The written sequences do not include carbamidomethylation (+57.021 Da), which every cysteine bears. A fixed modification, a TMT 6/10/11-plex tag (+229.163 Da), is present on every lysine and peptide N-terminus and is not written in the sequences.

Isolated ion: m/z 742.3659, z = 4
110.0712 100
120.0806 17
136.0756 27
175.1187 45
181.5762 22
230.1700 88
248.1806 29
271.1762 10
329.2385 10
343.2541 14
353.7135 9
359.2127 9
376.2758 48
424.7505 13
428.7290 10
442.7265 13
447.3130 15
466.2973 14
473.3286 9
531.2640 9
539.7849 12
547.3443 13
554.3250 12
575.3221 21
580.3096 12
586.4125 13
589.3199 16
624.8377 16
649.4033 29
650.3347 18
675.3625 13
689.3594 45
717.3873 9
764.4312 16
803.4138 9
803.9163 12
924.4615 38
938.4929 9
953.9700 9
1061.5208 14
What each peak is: 175.1187 -> y1 +R, 649.4033 -> y5, 764.4312 -> y6 +D, 924.4615 -> y7 +C, 1061.5208 -> y8 +H, 531.2640 -> y8++, 539.7849 -> b7++, 589.3199 -> b8++ +V, 624.8377 -> b9++ +A, 689.3594 -> b10++ +E, 803.4138 -> b12++ +VE, 271.1762 -> y2-NH3, 554.3250 -> b3-NH3, 717.3873 -> b4-NH3, 580.3096 -> b8-H2O++, 110.0712 -> Imm-H, 120.0806 -> Imm-F, 136.0756 -> Imm-Y, 230.1700 -> intact tag, 803.9163 -> b12++ iso1
Putative peptide: GRQYPW(kyn)GVAEVENGEHCDFTILR
Estimated probability: 40%
Precursor neutral mass: 2965.434 Da

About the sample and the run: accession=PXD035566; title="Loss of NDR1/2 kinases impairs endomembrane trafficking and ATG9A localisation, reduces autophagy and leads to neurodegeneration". Taxonomy: Mus musculus. Experimental condition: strain: C57BL/6J background; material: hippocampus; time: postnatal day 20; extract: total proteome (phospho-enrichment flow-through), high-pH reversed-phase fraction; tmt mix: 5 control and 5 Ndr1/2 double knockout hippocampi; fraction: high-pH fraction 4. Peptides were generated by digestion with trypsin. Spectra from Orbitrap Eclipse, fragmentation method HCD.